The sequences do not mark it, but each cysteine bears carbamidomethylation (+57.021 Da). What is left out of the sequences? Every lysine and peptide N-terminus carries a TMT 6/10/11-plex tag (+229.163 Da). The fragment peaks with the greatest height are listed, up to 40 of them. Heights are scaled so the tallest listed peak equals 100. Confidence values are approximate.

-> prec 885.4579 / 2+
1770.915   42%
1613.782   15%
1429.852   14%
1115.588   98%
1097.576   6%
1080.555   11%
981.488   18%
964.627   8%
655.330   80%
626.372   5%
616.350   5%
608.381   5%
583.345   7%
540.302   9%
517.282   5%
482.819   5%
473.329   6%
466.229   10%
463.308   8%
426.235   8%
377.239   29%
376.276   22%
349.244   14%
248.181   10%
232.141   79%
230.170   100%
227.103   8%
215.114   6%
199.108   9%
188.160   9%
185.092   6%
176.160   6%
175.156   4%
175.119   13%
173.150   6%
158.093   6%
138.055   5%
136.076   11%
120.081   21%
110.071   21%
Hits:
1) FYDPTAGVVMLDGR - 99%
Modified residues: only the fixed ones
Calculated monoisotopic mass: 1768.9021 Da
Error: -0.5 ppm
Share of listed intensity explained: 69%
Source protein: Mitochondrial potassium channel ATP-binding subunit (ABCB8, Q9NUT2)
Position in protein: 523-536
Fragment assignments:
m/z 175.119: y1
m/z 232.141: y2
m/z 1115.588: y11
m/z 377.239: b1
m/z 540.302: b2
m/z 655.330: b3
m/z 981.488: b7
m/z 1080.555: b8
m/z 158.093: y1-NH3
m/z 215.114: y2-NH3
m/z 1097.576: y11-H2O
m/z 349.244: a1
m/z 199.108: internal PT
m/z 426.235: internal PTAGV
m/z 120.081: Imm-F
m/z 136.076: Imm-Y
m/z 230.170: cleaved tag

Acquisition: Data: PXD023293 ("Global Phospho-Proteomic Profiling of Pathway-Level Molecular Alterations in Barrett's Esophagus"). The sample analysed here came from Homo sapiens. Experimental condition: material: esophageal biopsy; multiplexed: Barrett's esophagus, paired adjacent normal and non-Barrett's control biopsies. Digestion protease: trypsin. The instrument was Q Exactive HF-X. Peaks come from MaxQuant's processed lists, in which most multiply charged fragments are given as 1+.